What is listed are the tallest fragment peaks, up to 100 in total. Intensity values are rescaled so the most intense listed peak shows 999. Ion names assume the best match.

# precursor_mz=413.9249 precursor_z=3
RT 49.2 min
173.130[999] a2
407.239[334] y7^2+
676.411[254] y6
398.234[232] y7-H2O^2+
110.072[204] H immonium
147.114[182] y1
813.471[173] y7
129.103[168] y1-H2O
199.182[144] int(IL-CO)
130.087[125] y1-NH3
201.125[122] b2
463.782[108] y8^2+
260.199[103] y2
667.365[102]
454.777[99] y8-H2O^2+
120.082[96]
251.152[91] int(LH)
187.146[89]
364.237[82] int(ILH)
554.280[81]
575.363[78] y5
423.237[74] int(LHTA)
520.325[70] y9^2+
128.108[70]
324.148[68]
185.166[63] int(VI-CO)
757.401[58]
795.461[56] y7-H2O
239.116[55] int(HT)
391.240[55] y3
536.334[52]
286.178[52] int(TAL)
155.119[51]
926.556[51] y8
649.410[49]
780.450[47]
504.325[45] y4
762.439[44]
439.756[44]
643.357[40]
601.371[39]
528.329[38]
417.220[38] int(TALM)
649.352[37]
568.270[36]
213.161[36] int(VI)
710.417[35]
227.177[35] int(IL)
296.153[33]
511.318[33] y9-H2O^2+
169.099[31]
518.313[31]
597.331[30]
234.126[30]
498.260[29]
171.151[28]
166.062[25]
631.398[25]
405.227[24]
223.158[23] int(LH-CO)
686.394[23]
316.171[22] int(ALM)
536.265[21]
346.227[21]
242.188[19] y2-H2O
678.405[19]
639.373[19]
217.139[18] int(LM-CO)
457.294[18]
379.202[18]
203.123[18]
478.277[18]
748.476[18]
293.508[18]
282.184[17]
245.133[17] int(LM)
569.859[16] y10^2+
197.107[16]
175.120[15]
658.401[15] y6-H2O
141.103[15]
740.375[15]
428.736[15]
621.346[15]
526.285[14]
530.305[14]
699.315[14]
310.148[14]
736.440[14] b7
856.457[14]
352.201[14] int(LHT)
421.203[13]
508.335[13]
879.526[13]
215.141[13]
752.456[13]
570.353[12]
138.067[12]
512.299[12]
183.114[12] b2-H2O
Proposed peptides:
1. TVILHTALMLK, probability 0.99
PTMs: none
Calculated mass: 1238.7421 Da
Precursor error: +8.7 ppm
Measured neutral mass: 1238.753 Da
Stretches of unproven order: none

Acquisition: The specimen is from Homo sapiens. Frag. method: HCD.